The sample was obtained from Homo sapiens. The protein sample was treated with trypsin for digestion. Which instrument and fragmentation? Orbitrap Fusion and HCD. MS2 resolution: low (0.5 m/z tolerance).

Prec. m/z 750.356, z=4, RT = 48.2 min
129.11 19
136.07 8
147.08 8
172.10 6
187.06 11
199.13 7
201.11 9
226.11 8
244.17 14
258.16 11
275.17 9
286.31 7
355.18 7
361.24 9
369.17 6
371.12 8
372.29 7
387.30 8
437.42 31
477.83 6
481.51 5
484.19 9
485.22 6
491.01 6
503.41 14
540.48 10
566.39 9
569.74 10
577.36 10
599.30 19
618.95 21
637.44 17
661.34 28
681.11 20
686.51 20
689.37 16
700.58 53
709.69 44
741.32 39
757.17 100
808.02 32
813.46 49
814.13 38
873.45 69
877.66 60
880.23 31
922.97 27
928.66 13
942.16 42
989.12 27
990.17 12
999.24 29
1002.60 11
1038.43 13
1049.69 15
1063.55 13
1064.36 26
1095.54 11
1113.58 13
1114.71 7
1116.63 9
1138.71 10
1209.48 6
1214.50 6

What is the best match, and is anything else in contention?
NRSYIDRDSEYLLQENEPDGTLDQK
Confidence: 99%

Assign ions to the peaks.
- y1-H2O, 129.11
- Imm-Y, 136.07
- y1, 147.08
- y2-NH3, 258.16
- y2, 275.17
- y8(2+), 437.42
- y4, 503.41
- b10(2+), 618.95
- y6, 661.34
- b11(2+), 700.58
- b17(3+), 709.69
- b12(2+), 757.17
- b13(2+), 813.46
- y8, 873.45
- b14(2+), 877.66
- b15(2+), 942.16
- b16(2+), 999.24
- y9, 1002.60
- y18-H2O(2+), 1038.43
- b17(2+), 1063.55
- y10, 1116.63

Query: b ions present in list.
b10, b11, b12, b13, b14, b15, b16 and b17.

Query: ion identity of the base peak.
Assignment for m/z 757.17: b12(2+), i.e. the first 12 residues (NRSYIDRDSEYL), charge 2+.